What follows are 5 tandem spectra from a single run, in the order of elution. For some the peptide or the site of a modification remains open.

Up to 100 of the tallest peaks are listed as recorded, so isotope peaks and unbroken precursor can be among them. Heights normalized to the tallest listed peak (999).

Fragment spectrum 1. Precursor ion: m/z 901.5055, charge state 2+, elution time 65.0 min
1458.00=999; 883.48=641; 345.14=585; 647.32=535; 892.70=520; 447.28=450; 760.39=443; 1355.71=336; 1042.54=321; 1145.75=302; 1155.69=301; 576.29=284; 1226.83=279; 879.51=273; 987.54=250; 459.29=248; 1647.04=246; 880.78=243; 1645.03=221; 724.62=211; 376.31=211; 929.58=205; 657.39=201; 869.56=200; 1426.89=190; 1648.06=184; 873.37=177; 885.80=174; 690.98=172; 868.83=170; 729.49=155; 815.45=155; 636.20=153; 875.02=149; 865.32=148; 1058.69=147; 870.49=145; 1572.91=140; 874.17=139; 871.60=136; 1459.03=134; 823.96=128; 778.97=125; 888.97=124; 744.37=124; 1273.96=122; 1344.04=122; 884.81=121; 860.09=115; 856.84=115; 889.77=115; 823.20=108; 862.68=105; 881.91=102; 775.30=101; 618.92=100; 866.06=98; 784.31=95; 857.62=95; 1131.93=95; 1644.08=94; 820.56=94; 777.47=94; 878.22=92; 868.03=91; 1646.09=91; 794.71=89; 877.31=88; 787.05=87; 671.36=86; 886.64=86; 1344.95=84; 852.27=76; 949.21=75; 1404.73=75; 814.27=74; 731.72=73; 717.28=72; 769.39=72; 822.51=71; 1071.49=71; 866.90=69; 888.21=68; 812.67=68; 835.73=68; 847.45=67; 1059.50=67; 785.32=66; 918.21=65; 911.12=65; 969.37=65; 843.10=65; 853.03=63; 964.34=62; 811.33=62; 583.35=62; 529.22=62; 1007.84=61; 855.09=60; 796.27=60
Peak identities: y1 376.31; y2 447.28; y3 576.29; y4 647.32; y5 760.39; y6 873.37; y7 987.54; y8 1058.69; y9 1145.75; y10 1273.96; y12 1458.00; y12 2+ 729.49; b1 345.14; b3 529.22; b4 657.39; b5 744.37; b6 815.45; b7 929.58; b8 1042.54; b9 1155.69; b10 1226.83; b11 1355.71; b12 1426.89; precursor-H2O 2+ 892.70; y8 13C 1059.50; y12 13C 1459.03
Top hit: [TMT6plex]-DPSQSANLLAEAK[TMT6plex]
Certainty: very strong, 99%
Mods: a TMT 6/10/11-plex tag on the N-terminus and a TMT 6/10/11-plex tag on K13 | Observed mass: 1800.996 Da

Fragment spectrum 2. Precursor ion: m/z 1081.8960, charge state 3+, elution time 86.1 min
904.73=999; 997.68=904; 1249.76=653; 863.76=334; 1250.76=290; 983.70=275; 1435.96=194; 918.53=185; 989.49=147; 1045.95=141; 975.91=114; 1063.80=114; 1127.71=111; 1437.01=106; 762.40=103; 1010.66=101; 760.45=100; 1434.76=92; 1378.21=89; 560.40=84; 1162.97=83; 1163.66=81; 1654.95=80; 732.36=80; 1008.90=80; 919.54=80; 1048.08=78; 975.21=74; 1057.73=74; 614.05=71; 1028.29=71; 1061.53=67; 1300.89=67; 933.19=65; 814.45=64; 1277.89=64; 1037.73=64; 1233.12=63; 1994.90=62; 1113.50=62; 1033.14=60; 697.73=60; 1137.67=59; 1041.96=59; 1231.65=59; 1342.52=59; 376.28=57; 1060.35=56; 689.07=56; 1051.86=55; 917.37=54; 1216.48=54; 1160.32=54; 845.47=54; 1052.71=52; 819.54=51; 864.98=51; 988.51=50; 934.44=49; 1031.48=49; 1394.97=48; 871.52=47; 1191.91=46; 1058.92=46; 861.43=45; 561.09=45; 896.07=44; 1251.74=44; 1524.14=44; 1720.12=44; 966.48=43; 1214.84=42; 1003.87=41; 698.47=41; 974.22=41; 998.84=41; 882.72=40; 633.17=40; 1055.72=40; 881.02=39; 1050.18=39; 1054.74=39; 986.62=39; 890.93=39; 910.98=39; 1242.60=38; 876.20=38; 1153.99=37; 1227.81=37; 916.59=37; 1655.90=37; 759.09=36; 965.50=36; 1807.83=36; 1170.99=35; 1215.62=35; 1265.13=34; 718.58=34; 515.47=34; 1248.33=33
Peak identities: y1 376.28; y3 560.40; y5 760.45; y6 861.43; y7 918.53; y10 1249.76; y11 1435.96; y14 1720.12; b3 515.47; b6 814.45; b7 871.52; b9 1137.67; b12 2+ 762.40; b14 2+ 819.54; b15 1807.83; b15 2+ 904.73; b16 2+ 997.68; b17 2+ 1045.95; b18 2+ 1127.71; b19 2+ 1162.97; y10-H2O 1231.65; y8 or y16 2+ 989.49; y7 13C 919.54; y10 13C 1250.76; y11 13C 1437.01
Top hit: [TMT6plex]-GVEVTVGHEQEEGGK[Acetyl]WPYAGTAEAIK[TMT6plex] picked at isotope +1
Certainty: very strong, 98%
Mods: a TMT 6/10/11-plex tag on the N-terminus, acetylation on K15 and a TMT 6/10/11-plex tag on K26 | Observed mass: 3242.666 Da (M+1 peak)

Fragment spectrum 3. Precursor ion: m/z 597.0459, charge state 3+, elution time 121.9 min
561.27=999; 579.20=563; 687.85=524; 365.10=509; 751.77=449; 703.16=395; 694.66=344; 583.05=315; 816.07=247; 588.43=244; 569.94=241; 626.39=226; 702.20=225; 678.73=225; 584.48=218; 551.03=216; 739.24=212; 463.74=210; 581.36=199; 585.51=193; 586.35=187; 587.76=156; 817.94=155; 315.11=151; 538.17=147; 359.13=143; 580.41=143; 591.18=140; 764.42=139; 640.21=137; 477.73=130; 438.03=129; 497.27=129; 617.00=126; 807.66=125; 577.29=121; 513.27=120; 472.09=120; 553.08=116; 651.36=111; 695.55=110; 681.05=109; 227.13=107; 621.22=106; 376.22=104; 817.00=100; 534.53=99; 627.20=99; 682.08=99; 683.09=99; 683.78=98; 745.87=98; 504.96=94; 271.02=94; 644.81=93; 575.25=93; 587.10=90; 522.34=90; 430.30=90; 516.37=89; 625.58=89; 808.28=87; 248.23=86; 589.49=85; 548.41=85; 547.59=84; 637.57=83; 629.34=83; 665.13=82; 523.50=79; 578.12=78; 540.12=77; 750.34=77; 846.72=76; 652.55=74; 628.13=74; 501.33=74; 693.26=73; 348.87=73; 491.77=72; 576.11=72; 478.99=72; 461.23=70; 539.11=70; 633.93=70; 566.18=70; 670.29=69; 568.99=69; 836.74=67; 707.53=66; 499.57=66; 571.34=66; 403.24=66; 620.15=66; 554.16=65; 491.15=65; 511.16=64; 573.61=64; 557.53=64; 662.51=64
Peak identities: y4 538.17; y5 651.36; y6 764.42; b7 2+ 513.27; b8 2+ 569.94; b9 2+ 626.39; b10 2+ 694.66; b11 2+ 751.77; b12 2+ 808.28; y4 13C 539.11
Top hit: [TMT6plex]-IRPVMQALLHIIR
Certainty: moderate, 65%
Observed mass: 1788.116 Da

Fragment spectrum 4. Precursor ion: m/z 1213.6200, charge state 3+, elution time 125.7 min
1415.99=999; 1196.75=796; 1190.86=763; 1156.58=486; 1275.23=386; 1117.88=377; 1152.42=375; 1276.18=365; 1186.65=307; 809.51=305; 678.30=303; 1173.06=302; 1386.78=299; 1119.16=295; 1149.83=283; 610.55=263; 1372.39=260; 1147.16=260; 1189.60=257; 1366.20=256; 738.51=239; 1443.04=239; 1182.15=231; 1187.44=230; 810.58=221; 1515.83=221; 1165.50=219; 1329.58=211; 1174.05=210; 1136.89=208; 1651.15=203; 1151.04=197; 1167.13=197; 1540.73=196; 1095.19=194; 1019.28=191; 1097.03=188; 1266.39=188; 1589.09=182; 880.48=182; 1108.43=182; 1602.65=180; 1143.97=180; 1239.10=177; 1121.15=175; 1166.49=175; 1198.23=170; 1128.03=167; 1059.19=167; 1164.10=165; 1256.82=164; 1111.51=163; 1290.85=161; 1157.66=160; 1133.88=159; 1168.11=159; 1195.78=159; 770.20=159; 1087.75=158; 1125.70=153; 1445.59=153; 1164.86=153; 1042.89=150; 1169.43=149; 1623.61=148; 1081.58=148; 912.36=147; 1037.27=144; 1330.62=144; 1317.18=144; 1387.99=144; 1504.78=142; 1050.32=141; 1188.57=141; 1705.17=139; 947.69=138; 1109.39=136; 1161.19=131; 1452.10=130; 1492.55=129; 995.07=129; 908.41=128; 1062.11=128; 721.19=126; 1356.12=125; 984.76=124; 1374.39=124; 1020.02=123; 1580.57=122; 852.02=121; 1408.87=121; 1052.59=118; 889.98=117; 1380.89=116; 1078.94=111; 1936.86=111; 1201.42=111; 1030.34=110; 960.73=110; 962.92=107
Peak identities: y3 610.55; y4 738.51; y5 809.51; y10 1386.78; y11 1515.83; y24 2+ 1492.55; b10 2+ 678.30; b13 2+ 852.02; b14 2+ 880.48; b16 2+ 1019.28; b20 2+ 1266.39; b22 2+ 1366.20; b23 2+ 1415.99; b26 2+ 1589.09
Top hit: [TMT6plex]-LLAETHYQLGLAYGYNSQ[Deamidated]YDEAVAQFSK[TMT6plex]
Certainty: moderate, 80%
Alternative assignments: [TMT6plex]-LLAETHYQLGLAYGYN[Deamidated]SQYDEAVAQFSK[TMT6plex] (very weak, 15%)
Observed mass: 3637.838 Da

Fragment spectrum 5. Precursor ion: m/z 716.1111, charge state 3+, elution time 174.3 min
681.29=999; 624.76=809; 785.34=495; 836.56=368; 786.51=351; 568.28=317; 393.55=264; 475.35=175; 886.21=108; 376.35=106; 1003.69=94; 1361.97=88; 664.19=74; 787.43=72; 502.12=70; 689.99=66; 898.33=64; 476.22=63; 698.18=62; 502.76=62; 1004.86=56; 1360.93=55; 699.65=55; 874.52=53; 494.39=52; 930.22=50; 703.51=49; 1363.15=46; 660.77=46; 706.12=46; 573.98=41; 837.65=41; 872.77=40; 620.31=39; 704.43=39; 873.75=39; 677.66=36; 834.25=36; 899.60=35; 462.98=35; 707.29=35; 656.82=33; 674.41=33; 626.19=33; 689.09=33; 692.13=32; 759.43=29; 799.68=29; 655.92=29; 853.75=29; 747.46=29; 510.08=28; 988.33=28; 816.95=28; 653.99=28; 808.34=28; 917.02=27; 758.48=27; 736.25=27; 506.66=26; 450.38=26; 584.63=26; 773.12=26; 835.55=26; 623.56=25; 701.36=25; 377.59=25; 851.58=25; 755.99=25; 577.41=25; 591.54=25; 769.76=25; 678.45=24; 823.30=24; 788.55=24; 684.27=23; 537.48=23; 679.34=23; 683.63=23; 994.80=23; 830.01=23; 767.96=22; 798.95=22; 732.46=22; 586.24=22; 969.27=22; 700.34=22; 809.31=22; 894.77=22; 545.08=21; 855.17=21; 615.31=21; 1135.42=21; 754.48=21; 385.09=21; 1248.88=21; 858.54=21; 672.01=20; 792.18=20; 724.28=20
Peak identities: y1 376.35; y2 475.35; y5 785.34; y5 2+ 393.55; b7 2+ 568.28; b8 2+ 624.76; b9 1361.97; b9 2+ 681.29; b12 2+ 836.56; b13 2+ 886.21; y2 13C 476.22; b9 13C 1363.15
Top hit: [TMT6plex]-N[Deamidated]VNIFK[Acetyl]FIIPNVVK[TMT6plex]
Certainty: weak, 40%
Alternative assignments: [TMT6plex]-NVN[Deamidated]IFK[Acetyl]FIIPNVVK[TMT6plex] (very weak, 35%); [TMT6plex]-NVNIFK[Acetyl]FIIPN[Deamidated]VVK[TMT6plex] (very weak, 10%)
Observed mass: 2145.311 Da

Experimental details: Source organism: Homo sapiens. Conditions of this sample: material: cells; health: high grade serous ovarian cancer; extract: acetyl-lysine peptide enrichment (acetylome); multiplexed conditions: cell line pairs (platinum-sensitive and resistant), carboplatin 8 h, 24 h or vehicle, plus bridge channel. The proteins had been digested by trypsin. Instrument used: Orbitrap Fusion. Fragmentation used: CID. Expect fragment mass errors of up to 0.5 m/z.